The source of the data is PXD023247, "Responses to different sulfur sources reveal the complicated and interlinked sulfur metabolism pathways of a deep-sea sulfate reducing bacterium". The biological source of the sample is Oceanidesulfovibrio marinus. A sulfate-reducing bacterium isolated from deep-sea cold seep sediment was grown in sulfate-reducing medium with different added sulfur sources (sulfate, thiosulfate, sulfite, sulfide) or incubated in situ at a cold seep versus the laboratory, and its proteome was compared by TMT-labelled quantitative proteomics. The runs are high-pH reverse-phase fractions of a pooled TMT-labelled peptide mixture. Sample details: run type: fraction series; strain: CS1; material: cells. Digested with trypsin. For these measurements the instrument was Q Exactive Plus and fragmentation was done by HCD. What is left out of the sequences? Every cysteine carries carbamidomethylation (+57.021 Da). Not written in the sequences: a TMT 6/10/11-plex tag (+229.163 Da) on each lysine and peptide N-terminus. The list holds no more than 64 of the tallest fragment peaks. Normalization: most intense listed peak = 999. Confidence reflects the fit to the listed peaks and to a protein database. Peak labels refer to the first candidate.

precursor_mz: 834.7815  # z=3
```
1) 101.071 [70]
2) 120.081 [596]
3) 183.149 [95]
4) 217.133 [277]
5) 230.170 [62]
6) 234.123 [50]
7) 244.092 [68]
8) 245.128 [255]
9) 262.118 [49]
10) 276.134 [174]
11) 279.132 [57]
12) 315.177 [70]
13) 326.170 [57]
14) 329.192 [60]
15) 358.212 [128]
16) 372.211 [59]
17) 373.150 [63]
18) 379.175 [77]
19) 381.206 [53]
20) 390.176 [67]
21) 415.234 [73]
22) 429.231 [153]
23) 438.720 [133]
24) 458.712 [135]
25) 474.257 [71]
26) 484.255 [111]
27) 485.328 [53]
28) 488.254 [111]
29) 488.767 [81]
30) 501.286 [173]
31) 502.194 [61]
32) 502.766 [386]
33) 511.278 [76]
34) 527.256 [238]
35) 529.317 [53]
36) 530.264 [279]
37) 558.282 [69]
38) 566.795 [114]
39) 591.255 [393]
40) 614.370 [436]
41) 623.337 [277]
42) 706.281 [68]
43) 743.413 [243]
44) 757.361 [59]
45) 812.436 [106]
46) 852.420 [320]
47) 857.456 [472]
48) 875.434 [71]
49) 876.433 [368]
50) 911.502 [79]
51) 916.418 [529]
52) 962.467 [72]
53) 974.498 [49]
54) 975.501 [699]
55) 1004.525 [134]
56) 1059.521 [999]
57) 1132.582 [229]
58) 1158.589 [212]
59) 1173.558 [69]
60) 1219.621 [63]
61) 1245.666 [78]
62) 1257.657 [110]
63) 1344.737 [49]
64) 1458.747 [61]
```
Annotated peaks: 329.192 y(3)+ +GPR | 875.434 y(7)+ | 962.467 y(8)+ +S | 1059.521 y(9)+ +P | 530.264 y(9)++ | 1158.589 y(10)+ +V | 1257.657 y(11)+ +V | 501.286 b(3)+ +DGV | 614.370 b(4)+ +I | 743.413 b(5)+ +E | 857.456 b(6)+ +N | 1004.525 b(7)+ +F | 1132.582 b(8)+ +Q | 1245.666 b(9)+ +L | 1344.737 b(10)+ +V | 757.361 y(6)-NH3+ | 390.176 int(NFQ) | 101.071 immonium Q | 120.081 immonium F | 230.170 tag ion
Call: DGVIENFQLVVPSTW[+31.9898]NLGPR
Reliability: 85%
Also possible: something else (15%)
Chemical formula: C110[13C]4H177N28[15N]O34
Calculated mass: 2501.3117 Da
Error: +4.4 ppm
Bond coverage: 12 of 19
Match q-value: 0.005
Protein match: Periplasmic [NiFe] hydrogenase large subunit (DQK91_07035, A0A6P1ZIP9)
Protein positions: 477-496
Species: Oceanidesulfovibrio marinus